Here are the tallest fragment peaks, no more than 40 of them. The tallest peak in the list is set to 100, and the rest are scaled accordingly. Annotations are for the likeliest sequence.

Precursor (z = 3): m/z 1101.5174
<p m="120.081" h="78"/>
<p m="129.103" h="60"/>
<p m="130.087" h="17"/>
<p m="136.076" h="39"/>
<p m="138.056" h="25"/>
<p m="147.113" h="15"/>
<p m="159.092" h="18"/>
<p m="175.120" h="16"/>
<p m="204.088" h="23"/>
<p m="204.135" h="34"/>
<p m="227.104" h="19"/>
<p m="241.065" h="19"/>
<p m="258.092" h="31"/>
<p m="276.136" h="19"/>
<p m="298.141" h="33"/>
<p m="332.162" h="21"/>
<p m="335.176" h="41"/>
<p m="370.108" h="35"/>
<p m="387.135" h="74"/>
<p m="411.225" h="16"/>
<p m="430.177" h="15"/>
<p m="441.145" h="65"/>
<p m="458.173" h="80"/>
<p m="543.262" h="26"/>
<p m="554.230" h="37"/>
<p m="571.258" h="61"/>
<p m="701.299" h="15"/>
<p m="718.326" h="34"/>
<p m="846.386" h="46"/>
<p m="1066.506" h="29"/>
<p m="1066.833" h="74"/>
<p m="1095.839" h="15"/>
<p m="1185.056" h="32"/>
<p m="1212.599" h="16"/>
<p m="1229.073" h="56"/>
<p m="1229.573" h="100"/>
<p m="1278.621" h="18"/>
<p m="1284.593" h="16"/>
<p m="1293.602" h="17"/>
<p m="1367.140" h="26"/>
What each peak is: 1229.57 y21^2 isotope; 458.17 b4; 120.08 imm. F; 387.14 b3; 571.26 b5; 129.10 y1-18; 1229.07 y21^2; 846.39 b7; 335.18 y2; 136.08 imm. Y; 718.33 b6; 298.14 int(PEA); 258.09 b2; 543.26 a5; 332.16 int(PSF); 227.10 int(PE); 276.14 int(FQ); 1278.62 y10; 130.09 y1-17; 1284.59 y22-17^2; 411.23 int(PEAL); 430.18 a4; 147.11 y1; 1095.84 precursor-17^3
Proposed peptide: C[Carbamidomethyl]PEALFQPSFLGMESC[Carbamidomethyl]GIHETVYNSIM[Carbamidomethyl]K
Est. probability: 20%
Lower-ranked matches: C[Carbamidomethyl]PEALFQPSFLGMESC[Carbamidomethyl]GIH[Carbamidomethyl]ETVYNSIMK - 15%; none of these - 65%
Too few site-determining ions to place the modification firmly.
Observed mass: 3301.530 Da

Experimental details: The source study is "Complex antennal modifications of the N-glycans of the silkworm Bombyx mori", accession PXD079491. The sample was obtained from Bombyx mori. The study characterises the N-glycome and N-glycoproteome of the silkworm Bombyx mori larvae and pupae, including virus-susceptible and virus-resistant strains, and finds glucuronylated and phosphorylcholine-modified glycans. The deposited run is a HILIC-enriched tryptic glycopeptide sample used to identify which proteins carry these glycans. The sample: extract: HILIC glycopeptide enrichment, trypsin in-solution digest. The digestion used trypsin. Instrument: Q Exactive HF (fragmentation by HCD).